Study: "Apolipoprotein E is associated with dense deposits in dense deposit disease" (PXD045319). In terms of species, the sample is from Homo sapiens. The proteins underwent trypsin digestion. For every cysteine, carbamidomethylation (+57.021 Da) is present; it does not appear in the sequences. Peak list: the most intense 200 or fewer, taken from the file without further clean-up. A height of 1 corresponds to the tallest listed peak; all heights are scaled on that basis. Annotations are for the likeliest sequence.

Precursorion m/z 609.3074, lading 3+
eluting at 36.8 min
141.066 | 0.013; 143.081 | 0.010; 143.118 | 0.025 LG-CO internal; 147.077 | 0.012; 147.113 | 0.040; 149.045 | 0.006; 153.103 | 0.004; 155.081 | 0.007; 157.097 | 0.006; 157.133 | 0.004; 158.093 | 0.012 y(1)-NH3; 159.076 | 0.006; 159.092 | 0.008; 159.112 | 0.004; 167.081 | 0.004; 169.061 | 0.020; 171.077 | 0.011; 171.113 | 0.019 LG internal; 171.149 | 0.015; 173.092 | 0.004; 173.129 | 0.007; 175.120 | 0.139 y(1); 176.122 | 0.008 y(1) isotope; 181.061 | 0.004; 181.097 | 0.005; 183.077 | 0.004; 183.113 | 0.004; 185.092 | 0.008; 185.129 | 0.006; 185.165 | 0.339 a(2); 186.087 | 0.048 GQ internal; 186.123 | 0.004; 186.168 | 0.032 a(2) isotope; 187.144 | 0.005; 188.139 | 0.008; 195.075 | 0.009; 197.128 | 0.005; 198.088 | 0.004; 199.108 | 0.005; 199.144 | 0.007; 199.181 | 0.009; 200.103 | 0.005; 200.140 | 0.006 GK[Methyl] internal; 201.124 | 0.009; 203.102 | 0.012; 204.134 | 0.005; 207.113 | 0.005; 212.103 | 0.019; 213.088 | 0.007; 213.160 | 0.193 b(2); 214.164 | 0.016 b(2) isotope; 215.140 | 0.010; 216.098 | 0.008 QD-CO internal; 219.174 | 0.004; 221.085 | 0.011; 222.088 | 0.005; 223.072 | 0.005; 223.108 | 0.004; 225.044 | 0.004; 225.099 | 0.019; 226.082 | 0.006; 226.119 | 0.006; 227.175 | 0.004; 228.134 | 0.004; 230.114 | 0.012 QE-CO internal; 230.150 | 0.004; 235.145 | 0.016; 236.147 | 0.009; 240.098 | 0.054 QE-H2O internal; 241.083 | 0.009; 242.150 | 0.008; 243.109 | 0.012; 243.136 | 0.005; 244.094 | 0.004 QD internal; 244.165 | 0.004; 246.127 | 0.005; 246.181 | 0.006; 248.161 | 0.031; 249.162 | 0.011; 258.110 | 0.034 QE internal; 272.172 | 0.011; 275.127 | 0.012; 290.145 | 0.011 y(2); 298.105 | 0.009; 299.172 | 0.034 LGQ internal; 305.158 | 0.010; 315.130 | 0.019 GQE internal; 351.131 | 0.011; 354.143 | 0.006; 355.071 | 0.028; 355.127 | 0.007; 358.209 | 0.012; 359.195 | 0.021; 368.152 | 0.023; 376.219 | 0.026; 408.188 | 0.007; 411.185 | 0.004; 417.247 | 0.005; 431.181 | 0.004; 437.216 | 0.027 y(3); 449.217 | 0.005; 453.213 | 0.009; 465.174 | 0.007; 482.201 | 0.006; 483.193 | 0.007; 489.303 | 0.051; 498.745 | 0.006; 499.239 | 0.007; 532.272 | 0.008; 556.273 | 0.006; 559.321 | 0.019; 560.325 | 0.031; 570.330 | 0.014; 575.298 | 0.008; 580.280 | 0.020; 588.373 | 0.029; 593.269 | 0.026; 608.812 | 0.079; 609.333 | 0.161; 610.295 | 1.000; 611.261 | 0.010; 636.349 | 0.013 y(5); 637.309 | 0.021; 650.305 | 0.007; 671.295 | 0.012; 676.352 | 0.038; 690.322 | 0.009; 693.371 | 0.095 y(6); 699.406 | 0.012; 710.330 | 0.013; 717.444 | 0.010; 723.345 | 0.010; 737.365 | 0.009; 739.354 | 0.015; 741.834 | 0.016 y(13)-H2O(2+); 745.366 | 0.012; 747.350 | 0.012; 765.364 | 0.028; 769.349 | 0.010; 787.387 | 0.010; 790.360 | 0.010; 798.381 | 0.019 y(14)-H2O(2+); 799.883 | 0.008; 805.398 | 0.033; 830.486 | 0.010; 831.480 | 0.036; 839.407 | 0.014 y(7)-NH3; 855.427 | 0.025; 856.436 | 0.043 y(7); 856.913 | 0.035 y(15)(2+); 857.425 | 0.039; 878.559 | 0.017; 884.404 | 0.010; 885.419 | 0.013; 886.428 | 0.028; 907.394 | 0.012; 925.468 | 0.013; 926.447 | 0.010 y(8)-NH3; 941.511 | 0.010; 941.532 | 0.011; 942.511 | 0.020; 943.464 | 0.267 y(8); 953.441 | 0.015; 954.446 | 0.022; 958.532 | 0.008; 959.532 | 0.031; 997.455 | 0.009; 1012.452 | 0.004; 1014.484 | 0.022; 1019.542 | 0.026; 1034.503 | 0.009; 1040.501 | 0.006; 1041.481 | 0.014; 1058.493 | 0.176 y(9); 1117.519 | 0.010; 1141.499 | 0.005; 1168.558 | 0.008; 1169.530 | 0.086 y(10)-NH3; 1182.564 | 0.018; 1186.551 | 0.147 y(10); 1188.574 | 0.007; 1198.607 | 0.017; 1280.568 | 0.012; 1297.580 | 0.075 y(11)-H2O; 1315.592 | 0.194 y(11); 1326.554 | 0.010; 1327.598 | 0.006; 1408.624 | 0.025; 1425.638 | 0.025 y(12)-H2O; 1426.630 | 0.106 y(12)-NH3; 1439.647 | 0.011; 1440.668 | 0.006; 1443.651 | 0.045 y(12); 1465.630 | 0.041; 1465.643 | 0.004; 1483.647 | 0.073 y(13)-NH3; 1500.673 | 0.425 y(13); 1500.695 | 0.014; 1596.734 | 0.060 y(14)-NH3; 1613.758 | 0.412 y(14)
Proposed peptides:
1) IVLGQEQDSYGGK[Methyl]FDR | probable, 90%
Mods: methylation on K13 | Theoretical neutral mass: 1824.9006 Da | Mass error: -0.1 ppm | Cleavages seen: 14 of 15 | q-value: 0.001 | Taxon: Homo sapiens | Neutral mass: 1824.900 Da | Order not fixed by the main ion series: G12-K13